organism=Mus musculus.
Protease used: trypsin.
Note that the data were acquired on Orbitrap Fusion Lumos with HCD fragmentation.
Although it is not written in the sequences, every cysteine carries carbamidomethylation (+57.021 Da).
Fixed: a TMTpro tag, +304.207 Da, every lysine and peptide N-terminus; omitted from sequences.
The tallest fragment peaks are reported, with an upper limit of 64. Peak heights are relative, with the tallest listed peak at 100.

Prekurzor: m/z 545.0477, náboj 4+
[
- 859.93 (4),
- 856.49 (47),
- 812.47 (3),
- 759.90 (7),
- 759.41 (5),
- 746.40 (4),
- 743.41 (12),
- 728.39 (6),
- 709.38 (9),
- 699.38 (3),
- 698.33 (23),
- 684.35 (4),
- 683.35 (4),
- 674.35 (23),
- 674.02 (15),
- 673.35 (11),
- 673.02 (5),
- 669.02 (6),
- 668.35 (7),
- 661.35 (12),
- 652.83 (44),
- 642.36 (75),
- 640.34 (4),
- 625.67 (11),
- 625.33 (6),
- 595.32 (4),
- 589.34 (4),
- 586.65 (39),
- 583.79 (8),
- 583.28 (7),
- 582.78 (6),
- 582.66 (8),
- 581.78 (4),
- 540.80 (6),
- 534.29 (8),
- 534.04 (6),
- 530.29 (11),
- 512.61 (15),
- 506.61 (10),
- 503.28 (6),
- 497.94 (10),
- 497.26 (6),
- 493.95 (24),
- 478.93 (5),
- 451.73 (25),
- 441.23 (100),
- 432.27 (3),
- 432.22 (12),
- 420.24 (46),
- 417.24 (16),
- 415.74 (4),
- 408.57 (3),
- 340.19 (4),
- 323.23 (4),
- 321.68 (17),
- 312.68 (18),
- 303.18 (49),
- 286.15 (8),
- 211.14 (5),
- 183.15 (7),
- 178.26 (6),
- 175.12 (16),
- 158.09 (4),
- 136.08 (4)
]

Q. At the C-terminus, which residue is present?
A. Arginine, symbol R.

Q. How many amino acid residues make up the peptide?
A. Length: 15 residues.

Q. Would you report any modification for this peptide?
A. No, there is none to report.

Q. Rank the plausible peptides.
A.
#1 DYDRRPVDITPLEQR	very high, 99%

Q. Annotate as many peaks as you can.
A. 136.08 -> imm(Y), 158.09 -> y1-NH3, 175.12 -> y1, 183.15 -> internal PL-CO, 211.14 -> internal PL, 286.15 -> y2-NH3, 303.18 -> y2, 321.68 -> y5^2, 340.19 -> internal PLE, 420.24 -> b1, 432.22 -> y3, 441.23 -> b8^3, 478.93 -> b9^3, 493.95 -> y12^3, 497.26 -> b5-NH3^2, 512.61 -> b10^3, 540.80 -> precursor-NH3^4, 582.66 -> b12^3, 586.65 -> y14^3, 595.32 -> b7-NH3^2, 625.33 -> y5-NH3, 625.67 -> b13^3, 642.36 -> y5, 652.83 -> b8-NH3^2, 661.35 -> b8^2, 668.35 -> b14^3, 698.33 -> b3, 709.38 -> b9-NH3^2, 743.41 -> y6, 759.41 -> b10-H2O^2, 759.90 -> b10-NH3^2, 856.49 -> y7